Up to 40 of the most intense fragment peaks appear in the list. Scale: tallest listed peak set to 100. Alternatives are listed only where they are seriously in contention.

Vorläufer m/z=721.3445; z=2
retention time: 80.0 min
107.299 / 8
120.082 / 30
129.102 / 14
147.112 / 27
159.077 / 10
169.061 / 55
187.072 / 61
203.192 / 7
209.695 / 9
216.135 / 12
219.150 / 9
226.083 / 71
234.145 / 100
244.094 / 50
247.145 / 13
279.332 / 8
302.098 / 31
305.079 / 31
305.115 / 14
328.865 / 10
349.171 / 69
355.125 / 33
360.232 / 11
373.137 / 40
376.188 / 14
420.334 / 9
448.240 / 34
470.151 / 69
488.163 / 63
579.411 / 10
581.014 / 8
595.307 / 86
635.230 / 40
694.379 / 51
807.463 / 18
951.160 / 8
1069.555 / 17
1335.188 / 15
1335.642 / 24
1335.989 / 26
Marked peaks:
120.082,imm. F
129.102,y(1)-H2O
147.112,y(1)
159.077,a(2)
169.061,b(2)-H2O
187.072,b(2)
216.135,y(2)-H2O
219.150,int. VF-CO
226.083,b(3)-H2O
234.145,y(2)
244.094,b(3)
247.145,int. VF
302.098,int. GED
349.171,y(3)
355.125,b(4)-H2O
373.137,b(4)
376.188,int. DFL
448.240,y(4)
470.151,b(5)-H2O
488.163,b(5)
595.307,y(5)
635.230,b(6)
694.379,y(6)
807.463,y(7)
1069.555,y(9)
First choice: (+27.99)-GTGEDFLVFVDSK
ID confidence: fairly high
Molecular formula: C65H96N14O23
Calculated mass: 1440.6773 Da
Precursor mass error: -2.0 ppm
Bond coverage: 11 of 12
Taxon: Sordaria macrospora
Order not fixed by the main ion series: G1-T2

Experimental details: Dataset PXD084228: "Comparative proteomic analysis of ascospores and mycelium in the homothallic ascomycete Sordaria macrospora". Origin (species): Sordaria macrospora. Sample details: genotype: wild type; medium: SWG medium. Peptides were produced with trypsin as the protease. Measured on Q Exactive HF (HCD).